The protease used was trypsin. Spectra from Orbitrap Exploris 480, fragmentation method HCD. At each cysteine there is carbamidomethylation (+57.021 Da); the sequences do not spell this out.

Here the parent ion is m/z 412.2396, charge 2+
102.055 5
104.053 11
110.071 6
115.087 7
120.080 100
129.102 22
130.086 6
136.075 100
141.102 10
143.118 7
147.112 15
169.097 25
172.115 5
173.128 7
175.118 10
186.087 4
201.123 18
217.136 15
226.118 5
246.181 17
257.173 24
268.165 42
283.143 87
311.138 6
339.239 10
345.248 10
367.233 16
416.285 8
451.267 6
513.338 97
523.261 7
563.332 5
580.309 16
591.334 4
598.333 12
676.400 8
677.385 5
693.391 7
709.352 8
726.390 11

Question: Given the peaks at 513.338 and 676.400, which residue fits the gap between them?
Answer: Measured gap 163.062 versus residue mass 163.063: a match to tyrosine (Y).

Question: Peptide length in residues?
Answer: The peptide is 7 residues long.

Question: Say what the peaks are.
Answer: 147.112 is y1+ +K, 246.181 is y2+ +V, 345.248 is y3+ +V, 416.285 is y4+ +A, 513.338 is y5+ +P, 257.173 is y5++, 676.400 is y6+ +Y, 311.138 is b2+ +FY, 129.102 is y1-H2O+, 130.086 is y1-NH3+, 283.143 is a2+, 141.102 is internal PA-CO, 169.097 is internal PA, 268.165 is internal PAV, 367.233 is internal PAVV, 120.080 is immonium F, 136.075 is immonium Y

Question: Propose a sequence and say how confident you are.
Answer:
* FYPAVVK: confident

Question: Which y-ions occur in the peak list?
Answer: y1, y2, y3, y4, y5 and y6.